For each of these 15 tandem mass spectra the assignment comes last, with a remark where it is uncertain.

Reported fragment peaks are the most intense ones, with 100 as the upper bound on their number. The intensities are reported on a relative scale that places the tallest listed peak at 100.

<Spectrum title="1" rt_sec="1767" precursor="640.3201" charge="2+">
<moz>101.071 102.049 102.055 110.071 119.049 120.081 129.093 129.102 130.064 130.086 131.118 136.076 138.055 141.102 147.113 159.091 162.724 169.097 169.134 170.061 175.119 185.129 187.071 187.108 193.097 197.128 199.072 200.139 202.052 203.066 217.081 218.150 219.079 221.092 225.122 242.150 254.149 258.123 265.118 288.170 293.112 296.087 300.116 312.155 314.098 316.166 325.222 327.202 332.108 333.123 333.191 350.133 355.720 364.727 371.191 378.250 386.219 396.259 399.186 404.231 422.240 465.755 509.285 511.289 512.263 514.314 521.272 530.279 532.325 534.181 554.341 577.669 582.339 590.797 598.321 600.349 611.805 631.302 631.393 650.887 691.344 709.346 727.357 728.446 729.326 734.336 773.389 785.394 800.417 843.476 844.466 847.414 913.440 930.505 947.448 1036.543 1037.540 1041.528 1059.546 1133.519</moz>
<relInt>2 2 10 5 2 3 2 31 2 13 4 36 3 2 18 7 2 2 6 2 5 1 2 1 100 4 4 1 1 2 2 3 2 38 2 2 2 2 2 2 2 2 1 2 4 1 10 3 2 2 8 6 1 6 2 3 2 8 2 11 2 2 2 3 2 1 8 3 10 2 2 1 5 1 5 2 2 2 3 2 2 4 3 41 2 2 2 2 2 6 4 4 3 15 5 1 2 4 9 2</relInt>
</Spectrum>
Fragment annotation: 102.055: imm(E) | 129.102: y1-H2O | 130.086: y1-NH3 | 136.076: imm(Y) | 147.113: y1 | 159.091: imm(W) | 169.134: int. PV-CO | 193.097: a2 | 197.128: int. PV | 199.072: int. ES-H2O | 200.139: int. KA | 203.066: int. SD | 217.081: int. ES | 221.092: b2 | 258.123: int. AW | 265.118: int. YE-CO | 293.112: int. YE | 300.116: int. SDP | 312.155: int. DPV | 314.098: int. ESD-H2O | 316.166: y2-NH3 | 325.222: int. PVK | 332.108: int. ESD | 333.191: y2 | 350.133: b3 | 364.727: y6++ | 386.219: y3-H2O | 396.259: int. PVKA | 399.186: int. SDPV | 404.231: y3 | 422.240: y7++ | 465.755: y8++ | 514.314: y4-H2O | 521.272: y9-H2O++ | 530.279: y9++ | 532.325: y4 | 534.181: b5-H2O | 582.339: int. PVKAW | 611.805: y10++ | 631.393: y5 | 728.446: y6 | 843.476: y7 | 930.505: y8 | 947.448: b9 | 1041.528: y9-H2O | 1059.546: y9 | 1133.519: b10
Matches:
  GYESDPVKAWK, 99%
Matched intensity: 80%; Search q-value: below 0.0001; Taxon: Homo sapiens; Stretches of unproven order: none

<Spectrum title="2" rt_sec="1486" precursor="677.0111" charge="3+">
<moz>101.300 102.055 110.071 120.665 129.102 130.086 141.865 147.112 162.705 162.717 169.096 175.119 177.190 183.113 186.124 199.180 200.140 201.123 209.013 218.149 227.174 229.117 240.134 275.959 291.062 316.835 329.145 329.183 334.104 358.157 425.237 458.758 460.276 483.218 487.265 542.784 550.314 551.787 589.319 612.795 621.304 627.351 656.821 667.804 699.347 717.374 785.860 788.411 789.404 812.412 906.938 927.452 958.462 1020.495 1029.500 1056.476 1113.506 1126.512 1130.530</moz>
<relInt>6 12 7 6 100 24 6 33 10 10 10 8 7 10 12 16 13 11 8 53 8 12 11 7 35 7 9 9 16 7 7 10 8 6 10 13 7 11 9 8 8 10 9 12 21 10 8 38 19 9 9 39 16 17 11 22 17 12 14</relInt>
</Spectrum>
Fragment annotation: 102.055: imm(E) | 129.102: y1-H2O | 130.086: y1-NH3 | 147.112: y1 | 186.124: int. GK | 200.140: y2-H2O | 201.123: a2 | 218.149: y2 | 229.117: b2 | 329.145: int. AQE | 329.183: y3-H2O | 358.157: b3 | 458.758: y8++ | 460.276: y4 | 487.265: y9++ | 542.784: y10-H2O++ | 551.787: y10++ | 589.319: y5 | 612.795: b11-NH3++ | 621.304: b11++ | 627.351: b5 | 656.821: b12++ | 717.374: y6 | 788.411: y7 | 812.412: b7 | 927.452: b8 | 958.462: y17++ | 1056.476: b9 | 1113.506: b10
Matches:
  LDELRGQDEGKAQELEAK, 99%
Matched intensity: 62%; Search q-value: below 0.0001; Taxon: Homo sapiens; Stretches of unproven order: L4-R5, G6-Q7, L15-E16

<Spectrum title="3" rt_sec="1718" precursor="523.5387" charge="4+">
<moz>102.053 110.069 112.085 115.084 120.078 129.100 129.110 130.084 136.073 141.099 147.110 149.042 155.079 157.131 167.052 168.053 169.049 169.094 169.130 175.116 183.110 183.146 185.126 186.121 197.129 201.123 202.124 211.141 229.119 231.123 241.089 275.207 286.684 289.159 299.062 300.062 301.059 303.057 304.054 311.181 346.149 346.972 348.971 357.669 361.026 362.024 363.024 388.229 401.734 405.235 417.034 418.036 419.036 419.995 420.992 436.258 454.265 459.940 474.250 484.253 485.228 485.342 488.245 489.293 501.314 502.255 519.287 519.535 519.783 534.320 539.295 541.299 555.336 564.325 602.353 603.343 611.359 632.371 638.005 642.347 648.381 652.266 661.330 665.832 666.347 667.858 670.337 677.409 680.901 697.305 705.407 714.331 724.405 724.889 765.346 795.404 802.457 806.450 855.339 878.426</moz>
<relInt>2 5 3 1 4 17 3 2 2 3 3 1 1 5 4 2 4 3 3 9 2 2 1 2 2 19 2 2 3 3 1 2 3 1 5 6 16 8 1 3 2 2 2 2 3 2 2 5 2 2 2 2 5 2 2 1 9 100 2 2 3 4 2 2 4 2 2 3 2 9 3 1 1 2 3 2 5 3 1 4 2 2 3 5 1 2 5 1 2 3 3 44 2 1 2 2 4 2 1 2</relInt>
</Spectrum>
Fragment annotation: 110.069: imm(H) | 175.116: y1 | 197.129: int. PV | 286.684: y4++ | 311.181: int. PGR | 346.149: b3 | 357.669: b6++ | 436.258: y7++ | 459.940: y12+++ | 485.228: b4-NH3 | 502.255: b4 | 519.287: parent-NH3++++ | 519.535: parent-NH3++++ M+1 | 519.783: parent-NH3++++ M+2 | 534.320: y9++ | 555.336: y4-NH3 | 564.325: int. PGRPVG | 632.371: y11-NH3++ | 680.901: y12-NH3++ | 697.305: b6-NH3 | 714.331: b6
Matches:
  (-17.03)-QPHRPDPGRPVGLEQLRR, 90%
Matched intensity: 44%; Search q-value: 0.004; Taxon: Homo sapiens; Stretches of unproven order: Q1-H3, P5-D6, P7-R9, P10-V11, G12-E14, Q15-R17

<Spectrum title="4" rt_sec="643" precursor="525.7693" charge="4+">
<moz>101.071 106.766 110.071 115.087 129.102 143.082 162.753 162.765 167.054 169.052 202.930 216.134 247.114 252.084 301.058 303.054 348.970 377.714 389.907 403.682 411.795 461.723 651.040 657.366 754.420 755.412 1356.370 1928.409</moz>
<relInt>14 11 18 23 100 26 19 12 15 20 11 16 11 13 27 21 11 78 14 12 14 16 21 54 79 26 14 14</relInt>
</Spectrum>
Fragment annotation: 101.071: imm(Q) | 110.071: imm(H) | 115.087: a2 | 143.082: b2 | 377.714: y6++ | 657.366: y5 | 754.420: y6
Matches:
  AAQHHTEEQSKVPPEQKR, 60%
  none of these, 40%

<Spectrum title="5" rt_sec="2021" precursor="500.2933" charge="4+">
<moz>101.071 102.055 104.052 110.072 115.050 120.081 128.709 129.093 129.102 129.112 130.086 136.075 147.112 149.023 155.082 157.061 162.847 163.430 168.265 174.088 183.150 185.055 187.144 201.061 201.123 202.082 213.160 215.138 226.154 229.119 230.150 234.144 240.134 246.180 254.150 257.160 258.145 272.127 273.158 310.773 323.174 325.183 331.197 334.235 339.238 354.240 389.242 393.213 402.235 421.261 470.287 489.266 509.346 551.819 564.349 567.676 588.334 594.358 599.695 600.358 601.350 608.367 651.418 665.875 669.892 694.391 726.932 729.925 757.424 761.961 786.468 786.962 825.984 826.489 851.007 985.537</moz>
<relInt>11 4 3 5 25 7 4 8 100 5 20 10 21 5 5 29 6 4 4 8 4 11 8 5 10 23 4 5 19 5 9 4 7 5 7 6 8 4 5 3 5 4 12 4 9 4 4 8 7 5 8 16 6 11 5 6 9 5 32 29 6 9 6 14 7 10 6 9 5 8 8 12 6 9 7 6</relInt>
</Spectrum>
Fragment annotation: 101.071: imm(Q) | 129.102: y1-H2O | 129.112: imm(R) | 130.086: y1-NH3 | 136.075: imm(Y) | 147.112: y1 | 174.088: a2 | 185.055: b2-NH3 | 202.082: b2 | 230.150: y4++ | 257.160: y2-H2O | 258.145: y2-NH3 | 339.238: int. PKL | 470.287: y8++ | 551.819: y9++ | 599.695: y15+++ | 608.367: y10++ | 665.875: y11++ | 729.925: y12++ | 786.468: y13++ | 826.489: y7
Matches:
  SNPKLKDLYIRPNIAQK, 99%
Matched intensity: 45%; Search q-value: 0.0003; Taxon: Homo sapiens; Stretches of unproven order: S1-N2, P3-K4, R11-N13, I14-Q16

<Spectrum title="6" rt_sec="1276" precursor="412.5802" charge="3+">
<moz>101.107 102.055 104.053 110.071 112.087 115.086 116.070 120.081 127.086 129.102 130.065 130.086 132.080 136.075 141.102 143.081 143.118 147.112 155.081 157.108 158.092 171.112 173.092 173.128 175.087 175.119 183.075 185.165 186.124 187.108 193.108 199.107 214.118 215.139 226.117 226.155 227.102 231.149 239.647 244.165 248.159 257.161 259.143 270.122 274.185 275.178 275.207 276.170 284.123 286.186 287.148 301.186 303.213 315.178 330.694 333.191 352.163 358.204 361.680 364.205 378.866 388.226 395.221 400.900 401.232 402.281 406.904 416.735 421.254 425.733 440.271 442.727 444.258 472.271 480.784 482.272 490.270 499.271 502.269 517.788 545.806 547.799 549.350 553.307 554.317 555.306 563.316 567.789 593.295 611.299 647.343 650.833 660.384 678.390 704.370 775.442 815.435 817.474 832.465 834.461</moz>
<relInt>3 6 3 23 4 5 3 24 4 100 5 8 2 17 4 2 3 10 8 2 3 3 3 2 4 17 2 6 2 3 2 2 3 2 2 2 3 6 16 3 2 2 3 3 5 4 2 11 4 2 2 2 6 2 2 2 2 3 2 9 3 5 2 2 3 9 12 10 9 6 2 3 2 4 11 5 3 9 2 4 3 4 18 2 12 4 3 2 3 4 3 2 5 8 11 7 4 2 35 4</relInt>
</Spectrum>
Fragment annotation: 101.107: a1 | 102.055: imm(E) | 112.087: imm(R-NH3) | 120.081: imm(F) | 129.102: y1-H2O | 130.086: y1-NH3 | 147.112: y1 | 231.149: b4++ | 259.143: b2-NH3 | 275.178: y4++ | 276.170: b2 | 284.123: int. GPE | 286.186: y2-NH3 | 303.213: y2 | 330.694: y5-H2O++ | 333.191: int. FKG | 388.226: y6++ | 402.281: y3 | 406.904: parent-NH3+++ | 416.735: y7++ | 444.258: b4-NH3 | 472.271: y8-NH3++ | 480.784: y8++ | 545.806: y9-NH3++ | 549.350: y4 | 554.317: y9++ | 660.384: y5-H2O | 678.390: y5 | 775.442: y6 | 815.435: y7-NH3 | 832.465: y7
Matches:
  KFKGPEFVRK, 99%
Matched intensity: 53%; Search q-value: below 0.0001; Taxon: Homo sapiens; Stretches of unproven order: none

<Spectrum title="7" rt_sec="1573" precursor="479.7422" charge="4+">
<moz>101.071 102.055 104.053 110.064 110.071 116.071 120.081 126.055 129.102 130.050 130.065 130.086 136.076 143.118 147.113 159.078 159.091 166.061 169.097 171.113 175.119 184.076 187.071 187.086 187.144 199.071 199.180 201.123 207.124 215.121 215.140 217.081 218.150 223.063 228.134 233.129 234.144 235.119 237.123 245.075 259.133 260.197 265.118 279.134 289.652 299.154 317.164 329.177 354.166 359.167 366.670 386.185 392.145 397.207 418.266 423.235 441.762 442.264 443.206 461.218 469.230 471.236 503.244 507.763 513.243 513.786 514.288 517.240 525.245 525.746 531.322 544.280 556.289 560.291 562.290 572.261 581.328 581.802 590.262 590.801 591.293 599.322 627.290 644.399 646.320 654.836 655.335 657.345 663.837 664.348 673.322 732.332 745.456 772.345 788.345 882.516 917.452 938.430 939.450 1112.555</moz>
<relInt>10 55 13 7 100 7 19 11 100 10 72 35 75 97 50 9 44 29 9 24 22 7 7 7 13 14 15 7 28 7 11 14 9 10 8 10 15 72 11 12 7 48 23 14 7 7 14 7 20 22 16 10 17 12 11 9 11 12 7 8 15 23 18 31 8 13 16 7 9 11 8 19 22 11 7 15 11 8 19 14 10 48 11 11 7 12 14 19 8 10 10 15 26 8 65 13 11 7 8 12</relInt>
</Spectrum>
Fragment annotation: 102.055: imm(E) | 104.053: imm(M) | 110.071: imm(H) | 129.102: y1-H2O | 130.086: y1-NH3 | 147.113: y1 | 159.091: imm(W) | 169.097: b2-NH3 | 260.197: y2 | 299.154: b3-H2O | 317.164: b3 | 441.762: y7++ | 442.264: y7++ M+1 | 503.244: b4 | 513.786: y9++ | 514.288: y9++ M+1 | 531.322: y4 | 562.290: y10-NH3++ | 572.261: b5-H2O | 590.801: y11-NH3++ | 599.322: y11++ | 644.399: y5 | 654.836: y12-H2O++ | 655.335: y12-NH3++ | 663.837: y12++ | 745.456: y6 | 882.516: y7
Matches:
  KGMWSEGNGSHTIRDLK, 99%
Matched intensity: 37%; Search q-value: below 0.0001; Taxon: Homo sapiens; Stretches of unproven order: K1-M3, G7-N8, G9-S10, R14-D15

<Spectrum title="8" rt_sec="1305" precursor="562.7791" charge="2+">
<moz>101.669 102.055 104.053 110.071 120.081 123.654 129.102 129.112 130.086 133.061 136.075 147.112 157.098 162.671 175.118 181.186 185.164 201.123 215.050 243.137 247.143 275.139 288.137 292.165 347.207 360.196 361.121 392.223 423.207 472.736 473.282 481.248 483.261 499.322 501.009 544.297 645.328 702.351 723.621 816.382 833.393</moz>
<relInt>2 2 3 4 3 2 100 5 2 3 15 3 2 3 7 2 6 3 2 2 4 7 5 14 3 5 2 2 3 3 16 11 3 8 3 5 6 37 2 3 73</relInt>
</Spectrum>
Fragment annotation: 104.053: imm(M) | 129.112: imm(R) | 136.075: imm(Y) | 175.118: y1 | 275.139: b2-NH3 | 292.165: b2 | 360.196: y3 | 423.207: b3 | 472.736: y9-NH3++ | 473.282: y4 | 481.248: y9++ | 645.328: y6 | 702.351: y7 | 833.393: y8
Matches:
  YKMGGDIANR, 99%
Matched intensity: 53%; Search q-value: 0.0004; Taxon: Homo sapiens; Stretches of unproven order: G5-D6, A8-N9

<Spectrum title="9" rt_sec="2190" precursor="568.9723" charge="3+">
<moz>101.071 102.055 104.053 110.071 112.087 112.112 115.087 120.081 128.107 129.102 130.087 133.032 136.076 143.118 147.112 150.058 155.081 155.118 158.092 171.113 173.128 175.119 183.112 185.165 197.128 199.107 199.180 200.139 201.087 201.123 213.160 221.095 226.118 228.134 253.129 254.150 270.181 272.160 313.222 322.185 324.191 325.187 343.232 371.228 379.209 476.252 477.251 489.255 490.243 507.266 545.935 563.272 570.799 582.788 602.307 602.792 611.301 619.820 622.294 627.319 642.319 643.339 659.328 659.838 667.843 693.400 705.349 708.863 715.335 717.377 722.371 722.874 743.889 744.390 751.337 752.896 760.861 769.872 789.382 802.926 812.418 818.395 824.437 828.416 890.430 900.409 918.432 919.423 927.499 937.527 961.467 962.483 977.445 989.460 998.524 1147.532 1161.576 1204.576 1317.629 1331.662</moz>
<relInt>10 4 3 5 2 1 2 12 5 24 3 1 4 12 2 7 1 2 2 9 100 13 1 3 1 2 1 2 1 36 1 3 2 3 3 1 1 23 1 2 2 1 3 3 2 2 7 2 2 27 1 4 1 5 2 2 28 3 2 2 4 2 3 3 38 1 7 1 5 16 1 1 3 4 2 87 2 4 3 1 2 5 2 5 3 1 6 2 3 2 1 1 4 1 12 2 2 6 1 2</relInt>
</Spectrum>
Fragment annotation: 101.071: imm(Q) | 102.055: imm(E) | 112.087: imm(R-NH3) | 120.081: imm(F) | 143.118: int. VA-CO | 158.092: y1-NH3 | 171.113: int. VA | 173.128: a2 | 175.119: y1 | 183.112: b2-H2O | 185.165: int. VI-CO | 201.123: b2 | 213.160: int. VI | 228.134: int. IGG | 254.150: b3-H2O | 270.181: int. VAV | 272.160: b3 | 322.185: y2 | 343.232: a4 | 371.228: b4 | 379.209: y3 | 489.255: y4-H2O | 490.243: y4-NH3 | 507.266: y4 | 582.788: y10++ | 602.792: y11-NH3++ | 611.301: y11++ | 622.294: y5 | 659.328: y12-NH3++ | 667.843: y12++ | 708.863: y13-NH3++ | 717.377: y13++ | 743.889: y14-H2O++ | 744.390: y14-H2O++ M+1 | 751.337: y6 | 752.896: y14++ | 977.445: y8-NH3 | 1204.576: y11-NH3
Matches:
  TVAVIGGISREDQGFR, 99%
Matched intensity: 72%; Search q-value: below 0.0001; Taxon: Homo sapiens; Stretches of unproven order: T1-V2, G7-R10

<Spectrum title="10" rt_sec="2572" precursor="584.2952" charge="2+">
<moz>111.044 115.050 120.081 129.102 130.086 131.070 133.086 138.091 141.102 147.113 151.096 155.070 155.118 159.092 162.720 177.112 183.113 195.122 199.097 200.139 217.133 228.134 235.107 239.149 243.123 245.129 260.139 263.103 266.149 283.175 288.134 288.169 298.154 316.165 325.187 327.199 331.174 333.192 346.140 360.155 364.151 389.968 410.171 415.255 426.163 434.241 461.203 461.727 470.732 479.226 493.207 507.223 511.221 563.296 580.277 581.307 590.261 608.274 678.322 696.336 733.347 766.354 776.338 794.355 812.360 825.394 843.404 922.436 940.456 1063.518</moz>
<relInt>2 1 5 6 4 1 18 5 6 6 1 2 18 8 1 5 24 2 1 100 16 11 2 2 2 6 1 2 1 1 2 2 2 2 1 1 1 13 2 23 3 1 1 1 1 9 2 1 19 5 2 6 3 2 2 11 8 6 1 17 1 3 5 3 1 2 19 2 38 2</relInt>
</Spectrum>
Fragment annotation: 120.081: imm(F) | 129.102: y1-H2O | 130.086: y1-NH3 | 147.113: y1 | 159.092: imm(W) | 200.139: a2 | 217.133: int. PF-CO | 228.134: b2 | 235.107: int. FD-CO | 245.129: int. PF | 260.139: int. TW-CO | 263.103: int. FD | 288.134: int. TW | 316.165: y2-NH3 | 325.187: b3 | 333.192: y2 | 346.140: int. DFT-H2O | 360.155: int. PFD | 364.151: int. DFT | 410.171: int. FDF | 434.241: y3 | 461.727: y7-H2O++ | 470.732: y7++ | 507.223: int. PFDF | 511.221: int. FDFT | 563.296: y4-H2O | 581.307: y4 | 608.274: int. PFDFT | 678.322: y5-H2O | 696.336: y5 | 794.355: int. PFDFTW | 825.394: y6-H2O | 843.404: y6 | 940.456: y7
Matches:
  NLPFDFTWK, 99%
Matched intensity: 72%; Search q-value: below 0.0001; Taxon: Homo sapiens; Stretches of unproven order: N1-L2

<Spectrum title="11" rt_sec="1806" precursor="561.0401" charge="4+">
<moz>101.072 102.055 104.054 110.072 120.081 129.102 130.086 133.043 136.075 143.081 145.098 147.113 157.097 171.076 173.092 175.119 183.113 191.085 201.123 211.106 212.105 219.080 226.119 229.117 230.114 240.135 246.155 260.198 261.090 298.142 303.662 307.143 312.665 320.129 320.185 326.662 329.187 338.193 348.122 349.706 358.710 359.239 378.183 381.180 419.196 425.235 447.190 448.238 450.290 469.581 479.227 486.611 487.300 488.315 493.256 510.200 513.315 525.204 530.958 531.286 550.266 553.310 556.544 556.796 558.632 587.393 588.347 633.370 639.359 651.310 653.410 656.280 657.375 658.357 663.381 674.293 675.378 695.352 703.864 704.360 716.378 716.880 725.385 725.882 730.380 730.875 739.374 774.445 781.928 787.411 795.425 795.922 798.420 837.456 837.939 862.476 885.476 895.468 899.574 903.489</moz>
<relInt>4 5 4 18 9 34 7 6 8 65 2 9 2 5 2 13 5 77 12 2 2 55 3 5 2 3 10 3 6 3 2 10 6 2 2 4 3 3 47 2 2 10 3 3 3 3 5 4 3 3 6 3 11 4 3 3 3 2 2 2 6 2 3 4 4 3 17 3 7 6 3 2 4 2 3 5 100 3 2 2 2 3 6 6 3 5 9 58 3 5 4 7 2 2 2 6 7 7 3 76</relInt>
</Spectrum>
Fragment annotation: 101.072: a1 | 102.055: imm(E) | 110.072: imm(H) | 129.102: y1-H2O | 130.086: y1-NH3 | 133.043: imm(C(cam)) | 147.113: y1 | 307.143: y2 | 326.662: b5++ | 378.183: y3 | 469.581: b12+++ | 479.227: y4 | 493.256: b13+++ | 530.958: b14+++ | 550.266: y5 | 556.544: parent-H2O++++ | 556.796: parent-H2O++++ M+1 | 651.310: y6 | 695.352: b12-NH3++ | 703.864: b12++ | 704.360: b12++ M+1 | 730.380: b13-H2O++ | 730.875: b13-NH3++ | 739.374: b13++ | 787.411: b14-NH3++ | 795.425: y15++ | 795.922: b14++ | 837.939: b15-NH3++
Matches:
  QRETHSVDRLPSALTATAC(+57.02)K, 90%
Matched intensity: 19%; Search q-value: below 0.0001; Taxon: Homo sapiens; Stretches of unproven order: Q1-H5, S6-S12

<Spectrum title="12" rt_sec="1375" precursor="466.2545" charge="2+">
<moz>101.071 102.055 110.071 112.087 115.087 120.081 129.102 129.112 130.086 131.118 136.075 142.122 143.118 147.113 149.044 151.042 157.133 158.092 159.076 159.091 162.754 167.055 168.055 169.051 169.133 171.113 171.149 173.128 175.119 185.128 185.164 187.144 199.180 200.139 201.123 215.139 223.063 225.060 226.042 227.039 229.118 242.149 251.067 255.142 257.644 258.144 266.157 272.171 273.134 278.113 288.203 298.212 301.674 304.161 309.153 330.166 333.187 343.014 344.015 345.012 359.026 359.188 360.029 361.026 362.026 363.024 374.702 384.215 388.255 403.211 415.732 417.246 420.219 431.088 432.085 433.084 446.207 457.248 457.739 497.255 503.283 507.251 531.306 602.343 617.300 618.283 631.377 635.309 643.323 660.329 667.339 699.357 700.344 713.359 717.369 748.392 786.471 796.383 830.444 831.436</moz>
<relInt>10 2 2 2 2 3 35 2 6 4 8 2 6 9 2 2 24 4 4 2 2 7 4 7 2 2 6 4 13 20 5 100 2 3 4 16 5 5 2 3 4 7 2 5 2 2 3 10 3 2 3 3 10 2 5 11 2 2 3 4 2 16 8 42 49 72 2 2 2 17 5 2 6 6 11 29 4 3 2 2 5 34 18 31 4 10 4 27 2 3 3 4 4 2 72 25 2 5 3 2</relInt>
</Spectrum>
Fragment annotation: 112.087: imm(R-NH3) | 129.112: imm(R) | 158.092: y1-NH3 | 175.119: y1 | 187.144: a2 | 215.139: b2 | 255.142: y2-NH3 | 257.644: y4-NH3++ | 266.157: y4++ | 272.171: y2 | 301.674: y5++ | 330.166: b3 | 359.188: y6++ | 403.211: y3 | 415.732: y7++ | 446.207: int. DAKM | 457.248: parent-H2O++ | 457.739: parent-NH3++ | 531.306: y4 | 602.343: y5 | 699.357: y6-H2O | 700.344: y6-NH3 | 717.369: y6
Matches:
  TLDAKMPR, 99%
Matched intensity: 36%; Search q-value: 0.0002; Taxon: Homo sapiens; Stretches of unproven order: none

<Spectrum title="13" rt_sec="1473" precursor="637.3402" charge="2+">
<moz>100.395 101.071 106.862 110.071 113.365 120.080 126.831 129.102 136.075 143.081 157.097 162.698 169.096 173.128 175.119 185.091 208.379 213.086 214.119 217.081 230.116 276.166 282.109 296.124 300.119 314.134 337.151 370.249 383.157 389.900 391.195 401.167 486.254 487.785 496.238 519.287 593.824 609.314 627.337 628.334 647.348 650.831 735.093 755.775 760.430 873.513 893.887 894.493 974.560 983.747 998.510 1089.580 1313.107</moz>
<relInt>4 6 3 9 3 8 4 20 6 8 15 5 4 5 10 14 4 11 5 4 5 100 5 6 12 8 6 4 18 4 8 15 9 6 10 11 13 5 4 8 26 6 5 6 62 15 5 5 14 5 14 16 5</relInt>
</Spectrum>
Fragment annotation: 101.071: imm(Q) | 157.097: a2 | 175.119: y1 | 185.091: b2 | 213.086: int. PD | 217.081: int. DT | 276.166: y2 | 282.109: b3-H2O | 296.124: int. PDT-H2O | 300.119: b3 | 314.134: int. PDT | 383.157: b4-H2O | 391.195: y3 | 401.167: b4 | 487.785: y8++ | 496.238: b5-H2O | 519.287: y4 | 593.824: y10++ | 627.337: b6 | 628.334: parent-H2O++ | 647.348: y5 | 760.430: y6 | 873.513: y7 | 974.560: y8 | 998.510: b9 | 1089.580: y9
Matches:
  SPDTILQKDTR, 99%
Matched intensity: 73%; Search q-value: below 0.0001; Taxon: Homo sapiens; Stretches of unproven order: none

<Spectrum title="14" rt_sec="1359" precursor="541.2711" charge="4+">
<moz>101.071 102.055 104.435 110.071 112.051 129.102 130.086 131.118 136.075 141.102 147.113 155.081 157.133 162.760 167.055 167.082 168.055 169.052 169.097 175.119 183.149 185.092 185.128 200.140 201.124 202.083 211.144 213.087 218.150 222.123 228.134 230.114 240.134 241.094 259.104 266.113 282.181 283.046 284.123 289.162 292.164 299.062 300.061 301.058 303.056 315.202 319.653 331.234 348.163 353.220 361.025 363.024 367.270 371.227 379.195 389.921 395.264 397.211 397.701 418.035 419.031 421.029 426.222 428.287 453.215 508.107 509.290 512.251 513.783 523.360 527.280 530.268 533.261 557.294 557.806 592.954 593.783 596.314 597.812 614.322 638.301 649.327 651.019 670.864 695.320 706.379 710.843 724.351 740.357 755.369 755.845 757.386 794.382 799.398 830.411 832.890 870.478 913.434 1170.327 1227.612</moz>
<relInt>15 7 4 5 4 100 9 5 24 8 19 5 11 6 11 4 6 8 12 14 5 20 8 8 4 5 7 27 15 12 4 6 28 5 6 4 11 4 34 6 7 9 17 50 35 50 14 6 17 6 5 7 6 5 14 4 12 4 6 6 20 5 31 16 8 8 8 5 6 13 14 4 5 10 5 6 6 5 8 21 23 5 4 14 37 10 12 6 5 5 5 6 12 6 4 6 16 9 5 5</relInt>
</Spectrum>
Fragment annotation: 101.071: imm(Q) | 102.055: a1 | 110.071: imm(H) | 136.075: imm(Y) | 175.119: y1 | 240.134: b2-H2O | 289.162: y2 | 319.653: y5++ | 348.163: y6++ | 353.220: b3-H2O | 371.227: b3 | 397.701: y7++ | 426.222: y3 | 453.215: y8-NH3++ | 512.251: y9++ | 593.783: y10++ | 638.301: y5 | 695.320: y6 | 794.382: y7 | 830.411: b7-H2O
Matches:
  EKIQGEYKYTQVGPDHNR, 99%
Matched intensity: 23%; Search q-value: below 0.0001; Taxon: Homo sapiens; Stretches of unproven order: E1-I3, Q4-K8, T10-Q11, P14-D15

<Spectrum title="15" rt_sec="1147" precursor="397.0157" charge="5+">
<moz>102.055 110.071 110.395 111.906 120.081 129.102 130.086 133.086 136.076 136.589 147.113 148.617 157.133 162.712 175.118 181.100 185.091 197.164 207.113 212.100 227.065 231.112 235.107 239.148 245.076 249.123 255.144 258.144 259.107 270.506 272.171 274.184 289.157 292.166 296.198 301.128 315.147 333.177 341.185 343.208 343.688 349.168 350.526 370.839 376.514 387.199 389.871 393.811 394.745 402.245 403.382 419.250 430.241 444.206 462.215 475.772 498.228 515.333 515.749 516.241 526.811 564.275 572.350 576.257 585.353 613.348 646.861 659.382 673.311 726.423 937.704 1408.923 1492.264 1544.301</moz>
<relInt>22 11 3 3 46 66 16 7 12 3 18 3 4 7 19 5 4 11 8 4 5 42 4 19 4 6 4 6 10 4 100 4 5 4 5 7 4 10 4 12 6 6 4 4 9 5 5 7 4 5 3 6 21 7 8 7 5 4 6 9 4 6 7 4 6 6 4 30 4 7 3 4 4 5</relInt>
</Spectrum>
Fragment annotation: 102.055: imm(E) | 110.071: imm(H) | 129.102: y1-H2O | 130.086: y1-NH3 | 136.076: imm(Y) | 147.113: y1 | 258.144: y2-H2O | 296.198: b3-NH3 | 333.177: y3 | 376.514: y10+++ | 419.250: b7-NH3++ | 444.206: y4-H2O | 462.215: y4 | 515.749: y9++ | 564.275: y10++ | 576.257: y5 | 673.311: y6
Matches:
  KLALKYHPDKNPNEGEK, 90%
Matched intensity: 29%; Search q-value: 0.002; Taxon: Homo sapiens; Stretches of unproven order: K1-H7, D9-N11, G15-E16

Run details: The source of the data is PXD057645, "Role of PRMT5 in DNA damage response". Material from Homo sapiens was analysed. The study examines PRMT5, a symmetric arginine dimethyltransferase, and its interacting nuclear and mitochondrial proteins in human cells, and evaluates arginine methylation of these partners. The sample: treatment: untreated. The proteins had been digested by trypsin. How were the spectra acquired? On Orbitrap Exploris 240, using HCD.